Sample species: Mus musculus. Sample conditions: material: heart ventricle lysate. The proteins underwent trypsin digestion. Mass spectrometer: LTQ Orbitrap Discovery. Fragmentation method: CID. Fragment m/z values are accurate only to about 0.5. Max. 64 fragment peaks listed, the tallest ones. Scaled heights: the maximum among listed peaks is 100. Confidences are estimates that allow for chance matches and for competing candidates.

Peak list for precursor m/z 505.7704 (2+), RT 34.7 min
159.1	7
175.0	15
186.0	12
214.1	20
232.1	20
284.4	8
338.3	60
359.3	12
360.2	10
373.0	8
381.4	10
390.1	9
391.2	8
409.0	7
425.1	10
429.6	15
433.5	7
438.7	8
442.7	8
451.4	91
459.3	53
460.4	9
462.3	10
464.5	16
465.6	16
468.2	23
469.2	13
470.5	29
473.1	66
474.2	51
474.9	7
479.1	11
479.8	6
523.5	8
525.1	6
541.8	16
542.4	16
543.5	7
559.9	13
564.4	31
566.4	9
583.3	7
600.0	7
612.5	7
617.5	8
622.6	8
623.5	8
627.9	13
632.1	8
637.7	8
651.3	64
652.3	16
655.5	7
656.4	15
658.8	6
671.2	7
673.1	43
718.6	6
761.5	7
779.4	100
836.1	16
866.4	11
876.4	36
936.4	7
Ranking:
1) (cam)-SSQSLLYR (40%)
2) (cam)-SSQSILYR (40%)
3) anything else (20%)
These differ only by I and L, which have the same mass.
Neutral mass: 1009.526 Da
Peak assignments (first sequence):
m/z 175.0: y1
m/z 214.1: b2-H2O
m/z 232.1: b2
m/z 338.3: y2
m/z 390.1: y6^2
m/z 451.4: y3
m/z 564.4: y4
m/z 651.3: y5
m/z 652.3: y5 13C
m/z 655.5: b6-H2O
m/z 656.4: b6-NH3
m/z 673.1: b6
m/z 761.5: y6-H2O
m/z 779.4: y6
m/z 866.4: y7